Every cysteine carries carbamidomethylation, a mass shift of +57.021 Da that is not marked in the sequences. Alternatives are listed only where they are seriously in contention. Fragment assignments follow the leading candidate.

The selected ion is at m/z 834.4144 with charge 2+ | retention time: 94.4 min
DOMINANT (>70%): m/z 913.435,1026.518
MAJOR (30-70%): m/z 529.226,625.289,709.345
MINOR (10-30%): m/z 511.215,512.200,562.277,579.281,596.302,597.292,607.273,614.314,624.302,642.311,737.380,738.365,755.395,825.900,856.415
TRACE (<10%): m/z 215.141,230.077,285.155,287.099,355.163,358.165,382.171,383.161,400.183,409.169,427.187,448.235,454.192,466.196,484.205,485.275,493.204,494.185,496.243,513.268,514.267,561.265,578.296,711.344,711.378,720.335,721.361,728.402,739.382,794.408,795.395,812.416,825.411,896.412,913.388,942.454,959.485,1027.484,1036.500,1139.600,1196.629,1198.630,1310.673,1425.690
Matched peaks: 448.235 y(3) | 562.277 y(4) | 709.345 y(5) | 856.415 y(6) | 913.435 y(7) | 1026.518 y(8) | 1139.600 y(9) | 1196.629 y(10) | 1310.673 y(11) | 1425.690 y(12) | 358.165 b(3) | 529.226 b(5) | 642.311 b(6) | 755.395 b(7) | 812.416 b(8) | 959.485 b(9) | 896.412 y(7)-17 | 454.192 b(4)-18 | 511.215 b(5)-18 | 512.200 b(5)-17 | 624.302 b(6)-18 | 625.289 b(6)-17 | 737.380 b(7)-18 | 738.365 b(7)-17 | 794.408 b(8)-18 | 795.395 b(8)-17 | 942.454 b(9)-17 | 215.141 a(2) | 614.314 a(6) | 825.411 p-18(2+) | 825.900 p-17(2+) | 230.077 internal-DN | 285.155 internal-NGI | 287.099 internal-DNG | 400.183 internal-IDNG
Peptide call: Q[Deamidated]IDNGILGFFNCLR
Confidence: 0.55
Not ruled out: Q[Deamidated]LDNGILGFFNCLR, probability 0.25
Leucine and isoleucine cannot be told apart here.
Measured neutral mass: 1666.814 Da

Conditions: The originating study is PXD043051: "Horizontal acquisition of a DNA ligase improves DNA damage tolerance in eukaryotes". Sample from Adineta vaga. Recorded for this sample: material: whole animal soluble protein extract. The digest was prepared with trypsin. The experiment used timsTOF Pro as its mass spectrometer.